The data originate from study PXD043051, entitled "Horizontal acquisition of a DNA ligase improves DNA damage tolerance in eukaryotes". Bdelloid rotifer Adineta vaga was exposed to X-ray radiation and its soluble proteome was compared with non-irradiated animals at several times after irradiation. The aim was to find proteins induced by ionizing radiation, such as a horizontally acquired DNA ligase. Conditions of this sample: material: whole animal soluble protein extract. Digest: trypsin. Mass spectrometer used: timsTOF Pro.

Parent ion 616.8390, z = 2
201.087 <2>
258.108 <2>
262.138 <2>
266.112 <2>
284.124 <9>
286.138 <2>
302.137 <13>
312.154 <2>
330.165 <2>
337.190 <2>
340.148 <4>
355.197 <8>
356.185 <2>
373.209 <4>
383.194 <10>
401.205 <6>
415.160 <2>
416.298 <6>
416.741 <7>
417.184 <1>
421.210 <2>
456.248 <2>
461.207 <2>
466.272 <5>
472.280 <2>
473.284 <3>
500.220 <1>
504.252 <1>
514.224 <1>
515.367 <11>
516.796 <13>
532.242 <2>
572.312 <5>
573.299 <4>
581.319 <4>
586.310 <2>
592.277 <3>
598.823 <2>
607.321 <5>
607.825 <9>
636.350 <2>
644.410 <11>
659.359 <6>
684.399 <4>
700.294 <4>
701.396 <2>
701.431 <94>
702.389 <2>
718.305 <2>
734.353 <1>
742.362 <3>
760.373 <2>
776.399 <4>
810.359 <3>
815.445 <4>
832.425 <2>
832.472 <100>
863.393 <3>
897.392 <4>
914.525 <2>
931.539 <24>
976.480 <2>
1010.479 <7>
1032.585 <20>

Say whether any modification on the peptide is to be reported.
No modifications to list.

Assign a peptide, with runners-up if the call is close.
{"AETVMGEVLKR": "secure, 99%"}

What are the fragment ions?
y7 (832.47), y6 (701.43), y8 (931.54), y9 (1032.59), y9²⁺ (516.80), b3 (302.14), y4 (515.37), y5 (644.41), b4-H2O (383.19), b3-H2O (284.12), prec-H2O²⁺ (607.83), y7²⁺ (416.74), y3 (416.30), b4 (401.21), y8²⁺ (466.27), y10-H2O²⁺ (572.31), a4 (373.21), y7-NH3 (815.45), y6-NH3 (684.40), y10²⁺ (581.32), b7-H2O (700.29), int ETV (330.17), b7 (718.31), y8-NH3 (914.53), b5 (532.24), b2 (201.09), int ETVM (461.21), int GEV (286.14), int ETV-H2O (312.15), int VMGE (417.18), a5 (504.25)

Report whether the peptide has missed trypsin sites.
Cleavage did not occur after K10; the total is 1.

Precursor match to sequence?
Expected m/z 616.8370; deviation +3.2 ppm.